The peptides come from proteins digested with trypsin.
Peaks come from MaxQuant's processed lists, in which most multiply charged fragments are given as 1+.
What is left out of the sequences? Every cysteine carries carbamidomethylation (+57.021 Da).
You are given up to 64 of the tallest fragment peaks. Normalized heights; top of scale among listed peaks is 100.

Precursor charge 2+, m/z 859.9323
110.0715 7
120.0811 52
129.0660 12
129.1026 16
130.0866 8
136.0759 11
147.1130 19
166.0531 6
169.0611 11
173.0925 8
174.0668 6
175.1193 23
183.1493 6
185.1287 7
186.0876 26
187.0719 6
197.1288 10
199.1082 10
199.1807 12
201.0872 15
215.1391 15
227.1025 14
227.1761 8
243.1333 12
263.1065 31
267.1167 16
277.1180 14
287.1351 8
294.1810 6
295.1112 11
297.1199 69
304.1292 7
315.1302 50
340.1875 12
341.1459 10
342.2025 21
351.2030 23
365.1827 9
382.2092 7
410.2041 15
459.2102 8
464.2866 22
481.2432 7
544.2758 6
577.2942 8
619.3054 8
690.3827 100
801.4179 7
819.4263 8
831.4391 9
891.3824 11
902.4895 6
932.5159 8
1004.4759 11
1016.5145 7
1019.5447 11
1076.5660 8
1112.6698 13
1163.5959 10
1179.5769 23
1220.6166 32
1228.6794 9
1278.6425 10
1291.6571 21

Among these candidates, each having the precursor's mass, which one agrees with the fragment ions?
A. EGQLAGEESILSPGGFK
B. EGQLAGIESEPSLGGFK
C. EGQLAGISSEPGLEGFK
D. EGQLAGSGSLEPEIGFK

Candidate D: EGQLAGSGSLEPEIGFK.

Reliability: very strong
Identified fragments: 690.3827 y6, 297.1199 b3-H2O, 120.0811 imm. F, 315.1302 b3, 1220.6166 y12, 186.0876 internal GQ, 351.2030 y3, 464.2866 y4, 1291.6571 y13, 147.1130 y1, 129.1026 y1-H2O, 410.2041 b4-H2O, 215.1391 internal LE-CO, 227.1025 internal EP, 129.0660 internal AG, 340.1875 internal LEP, 243.1333 internal LE, 1019.5447 y9, 169.0611 b2-H2O, 199.1082 internal EP-CO, 1163.5959 y11, 819.4263 y7, 287.1351 a3, 932.5159 y8, 130.0866 y1-NH3, 1076.5660 y10, 185.1287 internal LA, 801.4179 y7-H2O, 481.2432 b5-H2O, 544.2758 internal PEIGF, 294.1810 y2, 187.0719 b2